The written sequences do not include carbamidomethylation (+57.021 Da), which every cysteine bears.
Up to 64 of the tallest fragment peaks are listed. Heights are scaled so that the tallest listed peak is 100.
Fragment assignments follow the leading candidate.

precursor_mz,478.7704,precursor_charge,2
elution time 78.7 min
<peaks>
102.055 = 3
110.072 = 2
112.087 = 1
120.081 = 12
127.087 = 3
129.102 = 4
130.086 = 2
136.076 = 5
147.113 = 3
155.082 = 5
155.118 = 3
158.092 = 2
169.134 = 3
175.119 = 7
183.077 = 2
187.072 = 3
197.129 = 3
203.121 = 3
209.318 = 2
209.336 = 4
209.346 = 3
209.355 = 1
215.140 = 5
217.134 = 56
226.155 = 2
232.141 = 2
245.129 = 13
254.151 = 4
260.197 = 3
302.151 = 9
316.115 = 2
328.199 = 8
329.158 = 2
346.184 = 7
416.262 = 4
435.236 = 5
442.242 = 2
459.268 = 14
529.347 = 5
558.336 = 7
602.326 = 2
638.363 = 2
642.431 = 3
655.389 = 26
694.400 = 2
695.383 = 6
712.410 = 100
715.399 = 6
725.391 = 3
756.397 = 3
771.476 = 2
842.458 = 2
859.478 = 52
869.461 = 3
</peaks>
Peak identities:
112.087  immonium R-NH3
120.081  immonium F
127.087  int GP-CO
155.082  int GP
158.092  y1-NH3
169.134  int PV-CO
175.119  y1
197.129  int PV
217.134  a2
232.141  y2
245.129  b2
254.151  int GPV
302.151  b3
328.199  y6^2
329.158  y3-NH3
346.184  y3
442.242  y4-NH3
459.268  y4
558.336  y5
638.363  y6-NH3
655.389  y6
695.383  y7-NH3
712.410  y7
842.458  y8-NH3
859.478  y8
Candidate: PFGPVINGR, probability 99%
Modified residues: none
Chemical formula: C44H69N13O11
Precursor error: +2.4 ppm
Intensity explained: 80%
Backbone bonds with an ion: 8 of 8
Observed mass: 955.526 Da
Residues whose order the peaks leave open: none

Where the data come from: The sample was prepared from Homo sapiens. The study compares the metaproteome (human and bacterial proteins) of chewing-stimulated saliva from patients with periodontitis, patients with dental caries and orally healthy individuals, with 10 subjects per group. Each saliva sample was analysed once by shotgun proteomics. Sample details: material: stimulated saliva; extract: LysC and trypsin digest; method: nano-LC C18 reversed phase, Q Exactive HF, top12 DDA HCD. Digestion was done with trypsin. Peptides were fragmented with HCD.